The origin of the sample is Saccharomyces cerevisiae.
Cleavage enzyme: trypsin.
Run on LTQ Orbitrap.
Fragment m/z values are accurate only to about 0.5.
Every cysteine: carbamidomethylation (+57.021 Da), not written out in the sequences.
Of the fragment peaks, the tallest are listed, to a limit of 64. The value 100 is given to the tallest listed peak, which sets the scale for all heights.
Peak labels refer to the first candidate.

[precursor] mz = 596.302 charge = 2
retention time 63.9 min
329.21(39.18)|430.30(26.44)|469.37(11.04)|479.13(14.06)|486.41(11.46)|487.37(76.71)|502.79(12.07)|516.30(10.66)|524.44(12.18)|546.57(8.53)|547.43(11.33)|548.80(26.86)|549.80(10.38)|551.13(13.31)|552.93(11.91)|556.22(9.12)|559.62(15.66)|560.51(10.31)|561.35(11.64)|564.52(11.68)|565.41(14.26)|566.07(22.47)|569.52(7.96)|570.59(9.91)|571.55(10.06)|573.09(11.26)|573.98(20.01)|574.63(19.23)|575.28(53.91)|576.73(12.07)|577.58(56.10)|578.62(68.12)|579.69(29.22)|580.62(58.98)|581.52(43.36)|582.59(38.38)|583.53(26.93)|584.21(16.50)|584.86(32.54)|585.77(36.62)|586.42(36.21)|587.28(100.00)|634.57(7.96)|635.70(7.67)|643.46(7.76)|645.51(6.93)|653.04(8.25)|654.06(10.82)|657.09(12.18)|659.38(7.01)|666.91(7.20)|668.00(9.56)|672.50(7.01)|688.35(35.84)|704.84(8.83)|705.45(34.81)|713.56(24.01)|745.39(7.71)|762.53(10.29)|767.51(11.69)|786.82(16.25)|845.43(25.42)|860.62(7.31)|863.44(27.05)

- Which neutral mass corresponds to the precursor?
  The m/z less the proton mass (1.00728), all multiplied by 2, is 1190.589 Da.

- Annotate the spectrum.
  329.21,y3+
430.30,y4+
487.37,y5+
587.28,precursor-H2O++
705.45,b6+
713.56,y7+
745.39,b7-NH3+
845.43,b8-H2O+
860.62,y8+
863.44,b8+

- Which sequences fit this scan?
  GCNFIIGTPGR
Reliability: firm, 98%

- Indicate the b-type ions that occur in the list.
  b6 and b8.